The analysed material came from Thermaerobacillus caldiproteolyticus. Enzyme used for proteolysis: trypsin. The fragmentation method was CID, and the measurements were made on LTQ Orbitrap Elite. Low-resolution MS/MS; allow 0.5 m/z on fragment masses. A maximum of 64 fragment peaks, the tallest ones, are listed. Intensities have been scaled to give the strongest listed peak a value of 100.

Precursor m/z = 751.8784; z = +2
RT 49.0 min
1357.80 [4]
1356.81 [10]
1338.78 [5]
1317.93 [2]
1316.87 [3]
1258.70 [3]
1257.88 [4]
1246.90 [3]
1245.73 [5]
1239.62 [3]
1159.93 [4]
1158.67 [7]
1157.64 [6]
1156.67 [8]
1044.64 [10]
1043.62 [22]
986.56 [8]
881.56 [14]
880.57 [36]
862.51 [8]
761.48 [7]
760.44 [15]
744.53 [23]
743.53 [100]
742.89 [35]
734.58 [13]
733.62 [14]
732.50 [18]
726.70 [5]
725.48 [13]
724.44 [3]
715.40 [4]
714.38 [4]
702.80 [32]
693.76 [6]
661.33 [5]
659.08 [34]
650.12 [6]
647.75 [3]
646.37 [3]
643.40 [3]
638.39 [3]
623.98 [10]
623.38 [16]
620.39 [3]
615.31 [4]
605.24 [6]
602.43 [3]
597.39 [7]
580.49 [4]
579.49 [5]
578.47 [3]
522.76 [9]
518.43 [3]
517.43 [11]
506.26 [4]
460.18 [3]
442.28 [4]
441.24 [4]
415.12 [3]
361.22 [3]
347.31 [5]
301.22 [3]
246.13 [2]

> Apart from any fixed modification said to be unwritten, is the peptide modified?
None to report.

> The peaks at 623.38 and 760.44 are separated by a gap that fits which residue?
Here the gap is 137.06, a match for histidine (H) with its residue mass of 137.06.

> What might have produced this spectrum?
VSASDYHPEGLTVK - confident, 99%

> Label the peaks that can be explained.
y3 at 347.31, b5-H2O at 442.28, b5 at 460.18, y5 at 517.43, y5 13C at 518.43, b6 at 623.38, y6 at 646.37, y12^2 at 659.08, y13^2 at 702.80, y7-H2O at 725.48, a7 at 732.50, precursor-H2O^2 at 742.89, y7 at 743.53, y7 13C at 744.53, b7 at 760.44, b7 13C at 761.48, y8-H2O at 862.51, y8 at 880.57, y8 13C at 881.56, b9 at 986.56, y9 at 1043.62, y9 13C at 1044.64, b11 at 1156.67, b11 13C at 1157.64, y10 at 1158.67, b12-H2O at 1239.62, y11 at 1245.73, y11 13C at 1246.90, y12 at 1316.87, y12 13C at 1317.93, b13-H2O at 1338.78, b13 at 1356.81, b13 13C at 1357.80

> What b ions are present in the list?
b5, b6, b7, b9, b11 and b13.

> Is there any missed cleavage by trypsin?
There are none.

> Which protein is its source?
NADPH dehydrogenase (namA, A0A7V9Z3K7), residues 216 to 229.

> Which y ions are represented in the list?
y3, y5, y6, y7, y8, y9, y10, y11, y12 and y13.